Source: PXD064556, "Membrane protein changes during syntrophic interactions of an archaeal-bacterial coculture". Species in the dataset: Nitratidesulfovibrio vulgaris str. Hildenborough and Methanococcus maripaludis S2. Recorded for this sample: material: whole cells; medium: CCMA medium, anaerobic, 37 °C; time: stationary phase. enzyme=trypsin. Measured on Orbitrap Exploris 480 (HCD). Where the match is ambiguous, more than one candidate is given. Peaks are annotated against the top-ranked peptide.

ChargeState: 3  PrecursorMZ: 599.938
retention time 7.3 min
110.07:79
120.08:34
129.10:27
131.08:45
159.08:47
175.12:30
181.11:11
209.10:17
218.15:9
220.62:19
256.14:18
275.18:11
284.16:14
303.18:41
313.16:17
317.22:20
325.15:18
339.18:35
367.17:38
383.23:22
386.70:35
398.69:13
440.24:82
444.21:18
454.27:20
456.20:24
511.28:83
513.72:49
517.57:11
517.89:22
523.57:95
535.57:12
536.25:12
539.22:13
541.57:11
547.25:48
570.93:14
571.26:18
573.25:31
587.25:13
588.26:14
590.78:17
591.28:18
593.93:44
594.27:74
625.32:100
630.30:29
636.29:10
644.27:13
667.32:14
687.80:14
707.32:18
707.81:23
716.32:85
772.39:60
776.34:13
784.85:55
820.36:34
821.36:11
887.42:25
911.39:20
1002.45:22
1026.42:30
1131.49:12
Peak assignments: 175.12: y(1), 303.18: y(2), 440.24: y(3), 220.62: y(3)²⁺, 511.28: y(4), 256.14: y(4)²⁺, 625.32: y(5), 313.16: y(5)²⁺, 772.39: y(6), 386.70: y(6)²⁺, 887.42: y(7), 444.21: y(7)²⁺, 1002.45: y(8), 1131.49: y(9), 630.30: y(10)²⁺, 687.80: y(11)²⁺, 716.32: y(12)²⁺, 784.85: y(13)²⁺, 523.57: y(13)³⁺, 820.36: y(14)²⁺, 547.25: y(14)³⁺, 570.93: y(15)³⁺, 159.08: b(2), 367.17: b(4), 539.22: b(6), 667.32: b(7), 398.69: b(8)²⁺, 911.39: b(9), 456.20: b(9)²⁺, 1026.42: b(10), 513.72: b(10)²⁺, 587.25: b(11)²⁺, 644.27: b(12)²⁺, 707.32: y(12)-H2O²⁺, 707.81: y(12)-NH3²⁺, 776.34: y(13)-NH3²⁺, 325.15: b(7)-H2O²⁺, 131.08: a(2), 339.18: a(4), 593.93: precursor-H2O³⁺, 594.27: precursor-NH3³⁺, 181.11: internal AH-CO, 209.10: internal AH, 110.07: immonium H, 120.08: immonium F, 571.26: y(15)³⁺+i
Sequence: SAAHGDKEDDFNAHQR - high
Modified residues: none; Monoisotopic mass: 1796.7826 Da; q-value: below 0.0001; Taxon: Nitratidesulfovibrio vulgaris; Precursor neutral mass: 1796.792 Da; Stretches of unproven order: none